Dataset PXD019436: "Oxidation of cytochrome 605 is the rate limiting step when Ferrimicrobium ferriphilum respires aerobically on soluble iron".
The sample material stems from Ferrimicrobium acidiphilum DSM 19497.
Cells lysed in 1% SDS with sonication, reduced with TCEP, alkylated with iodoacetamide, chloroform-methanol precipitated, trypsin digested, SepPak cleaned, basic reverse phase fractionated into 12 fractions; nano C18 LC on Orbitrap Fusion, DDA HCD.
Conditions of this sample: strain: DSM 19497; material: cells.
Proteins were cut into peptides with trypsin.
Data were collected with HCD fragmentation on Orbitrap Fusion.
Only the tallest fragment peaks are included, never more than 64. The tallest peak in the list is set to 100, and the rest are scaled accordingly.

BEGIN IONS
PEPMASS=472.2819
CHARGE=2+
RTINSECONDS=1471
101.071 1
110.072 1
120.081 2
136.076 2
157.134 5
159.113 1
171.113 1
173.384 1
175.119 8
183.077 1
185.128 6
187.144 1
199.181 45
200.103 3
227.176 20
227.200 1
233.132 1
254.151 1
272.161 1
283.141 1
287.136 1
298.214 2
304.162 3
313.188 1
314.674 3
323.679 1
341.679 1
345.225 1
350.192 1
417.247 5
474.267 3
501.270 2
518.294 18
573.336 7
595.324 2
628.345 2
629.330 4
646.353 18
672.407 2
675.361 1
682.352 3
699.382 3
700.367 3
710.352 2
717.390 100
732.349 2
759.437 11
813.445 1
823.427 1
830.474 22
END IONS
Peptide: LLAQTLER (confident)
Modified residues: none
Formula: C41H74N12O13
Error: -0.6 ppm
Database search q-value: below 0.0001
Species: Ferrimicrobium acidiphilum
Peaks accounted for:
- 175.119: y1
- 304.162: y2
- 417.247: y3
- 518.294: y4
- 646.353: y5
- 323.679: y5^2+
- 717.390: y6
- 830.474: y7
- 227.176: b2
- 298.214: b3
- 287.136: y2-NH3
- 501.270: y4-NH3
- 628.345: y5-H2O
- 629.330: y5-NH3
- 314.674: y5-H2O^2+
- 699.382: y6-H2O
- 700.367: y6-NH3
- 350.192: y6-H2O^2+
- 813.445: y7-NH3
- 199.181: a2
- 157.134: int. LA-CO
- 185.128: int. LA
- 200.103: int. AQ
- 313.188: int. LAQ
- 101.071: immonium Q